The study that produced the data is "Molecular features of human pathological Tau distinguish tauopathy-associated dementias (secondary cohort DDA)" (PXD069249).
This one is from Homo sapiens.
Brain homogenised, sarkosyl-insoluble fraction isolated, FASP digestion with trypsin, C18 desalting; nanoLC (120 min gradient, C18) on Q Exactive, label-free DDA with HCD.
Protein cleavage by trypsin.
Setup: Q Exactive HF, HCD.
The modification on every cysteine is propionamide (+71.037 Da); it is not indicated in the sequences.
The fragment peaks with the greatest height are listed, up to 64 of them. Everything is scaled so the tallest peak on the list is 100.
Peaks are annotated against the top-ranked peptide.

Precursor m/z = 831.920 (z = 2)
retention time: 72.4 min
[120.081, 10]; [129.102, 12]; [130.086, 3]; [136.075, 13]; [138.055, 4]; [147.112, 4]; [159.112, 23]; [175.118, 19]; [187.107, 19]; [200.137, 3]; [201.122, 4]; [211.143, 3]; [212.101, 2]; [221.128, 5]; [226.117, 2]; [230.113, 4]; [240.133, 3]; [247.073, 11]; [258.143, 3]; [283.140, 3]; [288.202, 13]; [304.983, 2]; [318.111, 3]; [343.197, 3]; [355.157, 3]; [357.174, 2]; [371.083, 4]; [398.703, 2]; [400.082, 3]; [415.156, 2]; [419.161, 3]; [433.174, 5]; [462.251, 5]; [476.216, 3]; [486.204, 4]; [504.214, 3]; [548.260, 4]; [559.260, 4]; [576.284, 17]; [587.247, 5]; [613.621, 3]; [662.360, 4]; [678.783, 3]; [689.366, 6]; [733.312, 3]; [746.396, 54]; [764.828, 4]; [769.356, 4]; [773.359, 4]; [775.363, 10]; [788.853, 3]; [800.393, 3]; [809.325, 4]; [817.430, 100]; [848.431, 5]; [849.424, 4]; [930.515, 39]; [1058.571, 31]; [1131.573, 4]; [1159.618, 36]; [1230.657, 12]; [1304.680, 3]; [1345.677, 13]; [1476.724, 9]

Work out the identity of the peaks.
175.118 y1 +R
288.202 y2 +L
462.251 y3 +C
576.284 y4 +N
689.366 y5 +L
746.396 y6 +G
817.430 y7 +A
930.515 y8 +I
1058.571 y9 +Q
1159.618 y10 +T
1230.657 y11 +A
1345.677 y12 +D
1476.724 y13 +M
187.107 b2 +SV
433.174 b4 +MD
504.214 b5 +A
733.312 b7 +TQ
559.260 y4-NH3
415.156 b4-H2O
486.204 b5-H2O
587.247 b6-H2O
159.112 a2
476.216 a5
212.101 internal-TQ-H2O
230.113 internal-TQ
247.073 internal-MD
318.111 internal-MDA
343.197 internal-TQI
419.161 internal-MDAT

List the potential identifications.
SVMDATQIAGLNCLR
Reliability: 0.99
Could also be: none close

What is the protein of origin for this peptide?
Heat shock 70 kDa protein 4 (HSPA4, P34932), residues 155 to 169.

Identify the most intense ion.
The ion y7 accounts for m/z 817.430: the last 7 residues (AGLNCLR), charge 1+.

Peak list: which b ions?
b2, b4, b5 and b7.

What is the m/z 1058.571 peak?
m/z 1058.571, ion y9, the last 9 residues (QIAGLNCLR), charge 1+.